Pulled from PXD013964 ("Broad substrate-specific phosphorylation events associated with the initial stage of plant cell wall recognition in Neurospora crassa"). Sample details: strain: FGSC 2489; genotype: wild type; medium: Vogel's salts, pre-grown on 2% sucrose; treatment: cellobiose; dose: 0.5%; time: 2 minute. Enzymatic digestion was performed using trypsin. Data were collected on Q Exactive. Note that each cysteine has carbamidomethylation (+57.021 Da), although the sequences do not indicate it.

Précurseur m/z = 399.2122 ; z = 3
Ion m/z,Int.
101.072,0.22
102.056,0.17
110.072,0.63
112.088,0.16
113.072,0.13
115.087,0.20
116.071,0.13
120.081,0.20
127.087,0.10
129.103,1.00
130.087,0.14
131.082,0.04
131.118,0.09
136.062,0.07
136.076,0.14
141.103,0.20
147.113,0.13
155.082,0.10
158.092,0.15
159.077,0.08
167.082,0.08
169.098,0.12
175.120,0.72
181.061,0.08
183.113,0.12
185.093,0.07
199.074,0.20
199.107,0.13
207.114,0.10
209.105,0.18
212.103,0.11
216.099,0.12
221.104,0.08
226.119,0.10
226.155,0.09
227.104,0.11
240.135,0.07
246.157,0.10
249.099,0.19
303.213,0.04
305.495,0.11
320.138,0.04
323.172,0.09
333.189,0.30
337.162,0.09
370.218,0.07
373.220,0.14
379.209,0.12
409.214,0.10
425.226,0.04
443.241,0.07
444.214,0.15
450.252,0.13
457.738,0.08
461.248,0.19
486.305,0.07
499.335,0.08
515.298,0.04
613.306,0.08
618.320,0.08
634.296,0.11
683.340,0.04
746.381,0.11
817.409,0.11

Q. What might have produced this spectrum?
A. LQHAPSTQSAR
Assignment confidence: 99%
Lower-ranked matches: none found

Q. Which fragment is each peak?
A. y1 at 175.120, immonium H at 110.072, y3 at 333.189, immonium Q at 101.072, y4 at 461.248, immonium R-NH3 at 112.088, y1-NH3 at 158.092, y4-NH3 at 444.214, b4 at 450.252, b3 at 379.209, y7 at 746.381, y8 at 817.409, y8++ at 409.214, y2 at 246.157, int(QHA) at 337.162, y4-H2O at 443.241

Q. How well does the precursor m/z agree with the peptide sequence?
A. From the calculated m/z, 399.2108, an error of +3.5 ppm follows.